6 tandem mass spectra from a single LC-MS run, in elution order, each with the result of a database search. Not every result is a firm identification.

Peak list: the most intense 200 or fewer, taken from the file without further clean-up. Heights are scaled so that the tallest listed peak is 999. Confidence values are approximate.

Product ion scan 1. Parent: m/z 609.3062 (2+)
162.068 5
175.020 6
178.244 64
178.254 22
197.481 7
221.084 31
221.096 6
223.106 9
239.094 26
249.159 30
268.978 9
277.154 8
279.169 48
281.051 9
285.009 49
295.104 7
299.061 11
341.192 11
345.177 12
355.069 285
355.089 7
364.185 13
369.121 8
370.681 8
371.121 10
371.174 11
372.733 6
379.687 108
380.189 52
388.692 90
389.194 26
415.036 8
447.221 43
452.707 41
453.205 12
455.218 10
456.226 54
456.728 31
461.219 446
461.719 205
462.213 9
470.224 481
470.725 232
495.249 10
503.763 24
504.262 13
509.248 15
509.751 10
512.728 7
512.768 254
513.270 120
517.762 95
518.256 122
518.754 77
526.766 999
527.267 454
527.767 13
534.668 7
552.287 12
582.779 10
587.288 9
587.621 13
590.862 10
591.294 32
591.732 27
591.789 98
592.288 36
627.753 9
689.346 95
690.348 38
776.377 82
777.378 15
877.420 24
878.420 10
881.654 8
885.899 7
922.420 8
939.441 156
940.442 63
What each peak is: [(249.159, "internal YI-CO"), (277.154, "internal YI"), (279.169, "y2"), (341.192, "b3"), (345.177, "b6²⁺"), (364.185, "internal SYI"), (379.687, "b7-H2O²⁺"), (380.189, "b7-H2O²⁺+i"), (388.692, "b7²⁺"), (389.194, "b7²⁺+i"), (461.219, "b8-H2O²⁺"), (461.719, "b8-H2O²⁺+i"), (470.224, "b8²⁺"), (470.725, "b8²⁺+i"), (517.762, "b9-H2O²⁺"), (518.256, "b9-NH3²⁺"), (518.754, "b9-NH3²⁺+i"), (526.766, "b9²⁺"), (527.267, "b9²⁺+i"), (527.767, "b9²⁺+2i"), (552.287, "b5"), (689.346, "b6"), (690.348, "b6+i"), (776.377, "b7"), (777.378, "b7+i"), (877.420, "y7"), (878.420, "y7+i"), (922.420, "b8-NH3"), (939.441, "b8"), (940.442, "b8+i")]
Proposed peptides: {"SPRPNHSYIF": 0.99}
Mods: none | Precursor mass error: -0.9 ppm | Residues whose order the peaks leave open: S1-R3, P4-N5

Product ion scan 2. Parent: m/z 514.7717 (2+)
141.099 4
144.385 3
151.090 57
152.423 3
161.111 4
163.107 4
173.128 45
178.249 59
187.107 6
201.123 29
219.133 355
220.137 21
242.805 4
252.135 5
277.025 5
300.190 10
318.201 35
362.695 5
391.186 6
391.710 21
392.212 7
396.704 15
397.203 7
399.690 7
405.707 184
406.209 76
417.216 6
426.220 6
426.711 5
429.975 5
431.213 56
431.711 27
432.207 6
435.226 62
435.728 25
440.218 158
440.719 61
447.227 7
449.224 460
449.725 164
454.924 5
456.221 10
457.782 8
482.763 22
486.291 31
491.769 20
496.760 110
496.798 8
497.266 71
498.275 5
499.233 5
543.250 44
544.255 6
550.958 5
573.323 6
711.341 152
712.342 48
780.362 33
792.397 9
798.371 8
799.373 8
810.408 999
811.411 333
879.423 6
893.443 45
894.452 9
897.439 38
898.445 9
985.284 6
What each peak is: [(187.107, "internal VS"), (201.123, "y2-H2O"), (219.133, "y2"), (220.137, "y2+i"), (300.190, "y3-H2O"), (318.201, "y3"), (396.704, "b8-H2O²⁺"), (397.203, "b8-H2O²⁺+i"), (405.707, "b8²⁺"), (406.209, "b8²⁺+i"), (440.218, "b9-H2O²⁺"), (440.719, "b9-H2O²⁺+i"), (449.224, "b9²⁺"), (449.725, "b9²⁺+i"), (456.221, "b4"), (486.291, "y5"), (543.250, "b5"), (544.255, "b5+i"), (573.323, "y6"), (711.341, "b7"), (712.342, "b7+i"), (792.397, "b8-H2O"), (810.408, "b8"), (811.411, "b8+i"), (879.423, "b9-H2O"), (897.439, "b9"), (898.445, "b9+i")]
Proposed peptides: {"SPRDSPAVSL": 0.90}
Mods: none | Precursor mass error: -0.9 ppm | Residues whose order the peaks leave open: S1-D4, P6-A7

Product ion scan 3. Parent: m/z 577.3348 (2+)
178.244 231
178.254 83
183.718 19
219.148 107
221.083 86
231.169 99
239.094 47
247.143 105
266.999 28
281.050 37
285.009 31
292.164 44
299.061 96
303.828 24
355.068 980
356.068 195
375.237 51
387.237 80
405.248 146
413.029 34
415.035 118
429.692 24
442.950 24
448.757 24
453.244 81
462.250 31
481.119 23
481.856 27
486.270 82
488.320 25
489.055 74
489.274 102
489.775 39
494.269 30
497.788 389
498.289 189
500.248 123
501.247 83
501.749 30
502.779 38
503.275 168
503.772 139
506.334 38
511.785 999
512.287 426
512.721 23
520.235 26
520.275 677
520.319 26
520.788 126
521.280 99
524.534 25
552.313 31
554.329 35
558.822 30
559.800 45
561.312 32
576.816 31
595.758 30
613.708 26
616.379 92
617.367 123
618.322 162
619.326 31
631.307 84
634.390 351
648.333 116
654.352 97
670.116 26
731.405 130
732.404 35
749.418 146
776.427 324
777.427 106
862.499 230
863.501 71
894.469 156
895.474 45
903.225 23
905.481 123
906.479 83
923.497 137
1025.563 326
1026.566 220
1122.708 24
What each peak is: [(219.148, "internal FV-CO"), (231.169, "y2"), (247.143, "internal FV"), (292.164, "b2"), (375.237, "internal KFV"), (387.237, "b3-H2O"), (405.248, "b3"), (453.244, "b7-H2O²⁺"), (462.250, "b7²⁺"), (488.320, "y4-H2O"), (502.779, "b8-H2O²⁺"), (503.275, "b8-NH3²⁺"), (506.334, "y4"), (511.785, "b8²⁺"), (512.287, "b8²⁺+i"), (520.235, "internal YIDQ"), (520.275, "b4"), (521.280, "b4+i"), (617.367, "y5-NH3"), (631.307, "b5-NH3"), (634.390, "y5"), (648.333, "b5"), (731.405, "y6-H2O"), (732.404, "y6-H2O+i"), (749.418, "y6"), (776.427, "b6"), (777.427, "b6+i"), (862.499, "y7"), (863.501, "y7+i"), (905.481, "b7-H2O"), (906.479, "b7-H2O+i"), (923.497, "b7"), (1025.563, "y8"), (1026.566, "y8+i")]
Proposed peptides: {"KYIDQKFVL": 0.99}
Mods: none | Precursor mass error: +0.7 ppm | Residues whose order the peaks leave open: none

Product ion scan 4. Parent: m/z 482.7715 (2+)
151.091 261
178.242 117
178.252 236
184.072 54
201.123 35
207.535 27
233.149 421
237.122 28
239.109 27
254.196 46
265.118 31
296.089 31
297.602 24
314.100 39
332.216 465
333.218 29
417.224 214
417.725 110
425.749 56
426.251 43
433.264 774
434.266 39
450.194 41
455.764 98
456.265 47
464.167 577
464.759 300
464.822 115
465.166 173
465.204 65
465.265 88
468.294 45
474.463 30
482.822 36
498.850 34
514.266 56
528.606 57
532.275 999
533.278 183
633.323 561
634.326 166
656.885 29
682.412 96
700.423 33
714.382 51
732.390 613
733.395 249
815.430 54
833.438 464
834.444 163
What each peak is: [(201.123, "internal TV"), (233.149, "y2"), (237.122, "a2"), (265.118, "b2"), (332.216, "y3"), (333.218, "y3+i"), (433.264, "y4"), (434.266, "y4+i"), (514.266, "b5-H2O"), (532.275, "b5"), (533.278, "b5+i"), (633.323, "b6"), (634.326, "b6+i"), (682.412, "y7-H2O"), (700.423, "y7"), (714.382, "b7-H2O"), (732.390, "b7"), (733.395, "b7+i"), (815.430, "b8-H2O"), (833.438, "b8"), (834.444, "b8+i")]
Proposed peptides: {"TYGPITVTI": 0.99}
Mods: none | Precursor mass error: +0.8 ppm | Residues whose order the peaks leave open: T1-Y2, G3-I5

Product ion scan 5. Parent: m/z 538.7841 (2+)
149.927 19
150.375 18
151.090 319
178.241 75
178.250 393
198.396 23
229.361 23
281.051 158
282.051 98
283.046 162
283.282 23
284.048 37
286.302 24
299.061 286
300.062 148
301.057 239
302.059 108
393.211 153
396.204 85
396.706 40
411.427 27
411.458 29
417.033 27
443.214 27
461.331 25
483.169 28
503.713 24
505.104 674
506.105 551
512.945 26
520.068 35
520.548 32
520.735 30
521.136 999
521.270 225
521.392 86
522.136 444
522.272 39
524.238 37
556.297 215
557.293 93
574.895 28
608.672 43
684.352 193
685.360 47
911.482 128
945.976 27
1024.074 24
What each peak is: [(393.211, "y3"), (443.214, "b4"), (521.270, "y4"), (522.272, "y4+i"), (556.297, "b5"), (684.352, "b6"), (685.360, "b6+i"), (911.482, "b8")]
Proposed peptides: {"AEELLQNLF": 0.98}
Mods: none | Precursor mass error: -1.2 ppm | Residues whose order the peaks leave open: A1-L4, N7-L8

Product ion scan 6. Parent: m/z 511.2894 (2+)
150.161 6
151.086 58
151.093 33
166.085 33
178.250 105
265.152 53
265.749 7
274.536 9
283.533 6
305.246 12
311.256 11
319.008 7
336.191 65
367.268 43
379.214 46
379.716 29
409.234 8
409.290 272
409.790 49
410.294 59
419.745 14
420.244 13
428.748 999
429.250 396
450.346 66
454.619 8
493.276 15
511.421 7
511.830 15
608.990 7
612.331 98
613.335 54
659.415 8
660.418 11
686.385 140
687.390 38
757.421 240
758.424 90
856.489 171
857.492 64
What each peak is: [(166.085, "y1"), (265.152, "y2"), (336.191, "y3"), (659.415, "y6"), (686.385, "b6"), (687.390, "b6+i"), (757.421, "b7"), (758.424, "b7+i"), (856.489, "b8"), (857.492, "b8+i")]
Proposed peptides: {"QYAPLLAVF": 0.75, "TATLWIAVF": 0.15}
Another sequence also explains some of the peaks.

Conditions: Organism: Homo sapiens. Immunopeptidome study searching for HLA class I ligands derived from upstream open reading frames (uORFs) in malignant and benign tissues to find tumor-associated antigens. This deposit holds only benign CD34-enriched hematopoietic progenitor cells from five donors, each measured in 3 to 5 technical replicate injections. Recorded for this sample: material: CD34-enriched hematopoietic progenitor cells from mobilized blood; clinical group: benign (no hematological malignancy); extract: HLA class I peptides (W6/32 immunoaffinity); method: nano-LC-MS/MS, Orbitrap Fusion Lumos, CID, positive. No protease step here; the peptides were measured undigested. Precursor fragmentation: CID.